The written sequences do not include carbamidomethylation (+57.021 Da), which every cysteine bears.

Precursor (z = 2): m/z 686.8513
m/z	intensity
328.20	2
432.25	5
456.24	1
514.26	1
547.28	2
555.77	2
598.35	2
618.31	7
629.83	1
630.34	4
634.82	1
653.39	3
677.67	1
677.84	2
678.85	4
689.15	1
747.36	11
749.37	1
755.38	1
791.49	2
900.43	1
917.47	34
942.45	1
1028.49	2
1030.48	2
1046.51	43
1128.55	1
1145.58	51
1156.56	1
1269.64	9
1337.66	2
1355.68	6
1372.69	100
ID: NLVEGLEADEKR
Probability: 99%
Also possible: nothing close
Calculated mass: 1371.6994 Da | Precursor mass error: -8.3 ppm | Share of listed intensity explained: 85% | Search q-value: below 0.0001 | From protein: fumarate hydratase (PDIGIT_LOCUS1546, A0A9W4U513) | Residues: 463-474 | Species: Periconia digitata | Observed mass: 1371.688 Da | Order not shown by the fragments: G5-L6, E10-R12
Peak identities: y3 (432.25); b4 (456.24); y4 (547.28); y5 (618.31); y11++ (629.83); parent-H2O++ (677.84); y6 (747.36); b7 (755.38); y8-NH3 (900.43); y8 (917.47); y9-H2O (1028.49); y9 (1046.51); y10-NH3 (1128.55); y10 (1145.58); parent (1372.69)

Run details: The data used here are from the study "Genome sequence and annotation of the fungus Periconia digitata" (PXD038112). The sample under study is from Periconia digitata. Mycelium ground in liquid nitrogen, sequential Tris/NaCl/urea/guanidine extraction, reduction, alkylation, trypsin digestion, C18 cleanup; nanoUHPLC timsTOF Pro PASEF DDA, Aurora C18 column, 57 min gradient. The sample: strain: Y3 (CNCM I-4278); material: mycelium. Proteolysis: trypsin. Data were collected on timsTOF Pro.